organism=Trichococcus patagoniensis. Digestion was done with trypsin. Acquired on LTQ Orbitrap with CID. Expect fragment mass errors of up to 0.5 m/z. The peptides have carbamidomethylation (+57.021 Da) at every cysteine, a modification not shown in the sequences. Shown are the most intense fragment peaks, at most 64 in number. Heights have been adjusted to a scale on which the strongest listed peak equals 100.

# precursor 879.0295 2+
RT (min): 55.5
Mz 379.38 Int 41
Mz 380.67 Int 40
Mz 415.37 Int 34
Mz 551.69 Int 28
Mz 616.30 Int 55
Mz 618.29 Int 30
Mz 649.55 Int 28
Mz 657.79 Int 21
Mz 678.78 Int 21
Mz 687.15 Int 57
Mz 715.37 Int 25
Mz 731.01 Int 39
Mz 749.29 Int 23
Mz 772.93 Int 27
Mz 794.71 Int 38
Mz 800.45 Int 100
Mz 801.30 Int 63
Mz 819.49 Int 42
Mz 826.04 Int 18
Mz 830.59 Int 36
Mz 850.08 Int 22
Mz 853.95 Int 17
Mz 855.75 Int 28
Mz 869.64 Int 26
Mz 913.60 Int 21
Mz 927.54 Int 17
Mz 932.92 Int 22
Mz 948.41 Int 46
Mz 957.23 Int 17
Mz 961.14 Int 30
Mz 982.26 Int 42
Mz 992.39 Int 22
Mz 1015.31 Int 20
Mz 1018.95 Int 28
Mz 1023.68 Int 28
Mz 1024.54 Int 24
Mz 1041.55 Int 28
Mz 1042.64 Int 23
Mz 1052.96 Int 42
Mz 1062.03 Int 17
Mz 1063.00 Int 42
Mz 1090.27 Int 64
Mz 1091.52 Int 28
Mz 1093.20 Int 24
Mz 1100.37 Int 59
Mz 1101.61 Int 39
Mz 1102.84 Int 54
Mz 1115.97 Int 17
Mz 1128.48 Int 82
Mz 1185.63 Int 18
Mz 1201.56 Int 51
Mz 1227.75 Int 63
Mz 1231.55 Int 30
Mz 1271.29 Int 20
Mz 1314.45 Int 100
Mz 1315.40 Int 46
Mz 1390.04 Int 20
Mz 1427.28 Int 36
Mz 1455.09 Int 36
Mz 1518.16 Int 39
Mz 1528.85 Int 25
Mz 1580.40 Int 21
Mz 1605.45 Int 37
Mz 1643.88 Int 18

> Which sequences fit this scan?
IVMVSVSQLIAEAIKR (confidence 0.99)

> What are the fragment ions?
m/z 616.30: y5
m/z 657.79: y12(2+)
m/z 687.15: y6
m/z 772.93: y14(2+)
m/z 800.45: y7
m/z 801.30: y7 isotope
m/z 913.60: y8
m/z 957.23: b9
m/z 1041.55: y9
m/z 1042.64: y9 isotope
m/z 1128.48: y10
m/z 1227.75: y11
m/z 1314.45: y12
m/z 1315.40: y12 isotope
m/z 1643.88: y15

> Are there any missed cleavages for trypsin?
The missed-cleavage count is 1, with no cut after K15.